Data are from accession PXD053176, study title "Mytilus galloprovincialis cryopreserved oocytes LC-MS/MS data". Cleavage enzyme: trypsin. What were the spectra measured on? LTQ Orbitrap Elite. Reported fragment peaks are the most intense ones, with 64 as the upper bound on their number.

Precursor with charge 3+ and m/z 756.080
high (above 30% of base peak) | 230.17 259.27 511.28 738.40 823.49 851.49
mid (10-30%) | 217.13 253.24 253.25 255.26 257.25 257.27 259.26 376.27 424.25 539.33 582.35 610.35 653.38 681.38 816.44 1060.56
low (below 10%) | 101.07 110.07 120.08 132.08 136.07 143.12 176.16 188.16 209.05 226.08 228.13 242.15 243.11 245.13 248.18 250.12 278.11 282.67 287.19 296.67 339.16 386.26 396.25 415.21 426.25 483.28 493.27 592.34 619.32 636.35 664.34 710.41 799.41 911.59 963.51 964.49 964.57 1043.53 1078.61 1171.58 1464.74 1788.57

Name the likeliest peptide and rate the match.
[TMT6plex]-GHSVAGIINQPFYNYK[TMT6plex] (almost certain, 99%)

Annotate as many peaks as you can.
- imm. Q, 101.07
- imm. H, 110.07
- imm. F, 120.08
- imm. Y, 136.07
- int. PF-CO, 217.13
- int. IN, 228.13
- cleaved tag, 230.17
- int. AGI, 242.15
- int. NQ, 243.11
- int. PF, 245.13
- int. YN-CO, 250.12
- int. YN, 278.11
- b1+, 287.19
- b4-H2O++, 296.67
- y1+, 376.27
- a2+, 396.25
- b2+, 424.25
- b7++, 426.25
- a3+, 483.28
- b3-H2O+, 493.27
- b3+, 511.28
- y2+, 539.33
- a4+, 582.35
- b4-H2O+, 592.34
- b4+, 610.35
- y3-NH3+, 636.35
- y3+, 653.38
- b5+, 681.38
- a6+, 710.41
- b6+, 738.40
- y4-NH3+, 799.41
- y4+, 816.44
- a7+, 823.49
- b7+, 851.49
- y5+, 963.51
- b8+, 964.57
- y6-NH3+, 1043.53
- y6+, 1060.56
- b9+, 1078.61
- y7-NH3+, 1171.58

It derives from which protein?
3'(2'),5'-bisphosphate nucleotidase 1 (MGAL_10B044150, A0A8B6HIA5), residues 32 to 47.

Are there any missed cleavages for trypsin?
None present.

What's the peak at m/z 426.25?
Ion: b7++. m/z: 426.25. Corresponds to the first 7 residues (GHSVAGI), charge 2+.

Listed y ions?
y1, y2, y3, y4, y5 and y6.